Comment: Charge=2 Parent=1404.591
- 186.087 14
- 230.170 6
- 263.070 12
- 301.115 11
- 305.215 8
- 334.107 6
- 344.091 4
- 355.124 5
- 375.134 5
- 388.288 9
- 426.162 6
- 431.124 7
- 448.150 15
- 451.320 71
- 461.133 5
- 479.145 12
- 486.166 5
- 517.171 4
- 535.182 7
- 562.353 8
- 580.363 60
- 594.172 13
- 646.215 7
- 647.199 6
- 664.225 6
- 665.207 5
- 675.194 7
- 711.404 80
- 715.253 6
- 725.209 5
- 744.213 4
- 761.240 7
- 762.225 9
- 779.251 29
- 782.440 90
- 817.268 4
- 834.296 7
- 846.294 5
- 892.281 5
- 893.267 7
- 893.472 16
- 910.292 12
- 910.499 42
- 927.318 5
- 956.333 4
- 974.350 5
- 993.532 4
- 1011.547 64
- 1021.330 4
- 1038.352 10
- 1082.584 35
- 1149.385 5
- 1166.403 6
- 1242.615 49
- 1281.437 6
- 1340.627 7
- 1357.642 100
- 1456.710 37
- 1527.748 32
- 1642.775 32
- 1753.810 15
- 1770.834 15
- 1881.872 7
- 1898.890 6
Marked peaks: y1 +K(tmtpro) 451.320, y2 +E 580.363, y3 +M 711.404, y4 +A 782.440, y5 +Q 910.499, y6 +T 1011.547, y7 +A 1082.584, y8 +C(cam) 1242.615, y9 +D 1357.642, y10 +V 1456.710, y11 +A 1527.748, y12 +D 1642.775, y13 +Q 1770.834, y14 +Q 1898.890, b2 +NA 186.087, b3 +D 301.115, b4 +M(ox) 448.150, b5 +S 535.182, b6 +E 664.225, b7 +D 779.251, b8 +M 910.292, b9 +Q 1038.352, b10 +Q 1166.403, b11 +D 1281.437, y2-H2O 562.353, y5-NH3 893.472, y6-H2O 993.532, y9-NH3 1340.627, y13-NH3 1753.810, y14-NH3 1881.872, b4-NH3 431.124, b5-H2O 517.171, b6-H2O 646.215, b6-NH3 647.199, b7-CH4SO 715.253, b7-H2O 761.240, b7-NH3 762.225, b8-CH4SO 846.294, b8-H2O 892.281, b8-NH3 893.267, b9-CH4SO 974.350, b9-NH3 1021.330, b10-NH3 1149.385, internal DM(ox) 263.070, internal ADM(ox) 334.107, internal DMQ 375.134, internal DM(ox)SE 479.145, cleaved tag 305.215
Suggested sequence: NADM(ox)SEDMQQDAVDC(cam)ATQAMEK(tmtpro), very high, 99%
Modified residues: oxidation on M4, carbamidomethylation on C15 and a TMTpro tag on K22
Formula: C103[13C]7H179N29[15N]2O46S4
Explained intensity: 91%
Cleavages seen: 20 of 21
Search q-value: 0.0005
Protein match: Dynein light chain 2, cytoplasmic (Dynll2, Q78P75)
Location: 10-31
Organism: Rattus norvegicus
Order not shown by the fragments: N1-A2

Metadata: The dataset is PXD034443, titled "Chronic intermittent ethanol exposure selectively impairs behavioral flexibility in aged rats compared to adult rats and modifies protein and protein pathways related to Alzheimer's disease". Sample organism: Rattus norvegicus. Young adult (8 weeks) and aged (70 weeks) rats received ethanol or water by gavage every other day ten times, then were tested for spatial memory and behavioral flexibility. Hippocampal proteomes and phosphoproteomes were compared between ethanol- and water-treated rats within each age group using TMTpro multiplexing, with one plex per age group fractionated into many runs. The sample: material: hippocampus; time: young adult (8 weeks old at start); tmt mix: ethanol gavage and water gavage rats; fraction: 1. For digestion, trypsin was used. MS used: Q Exactive HF.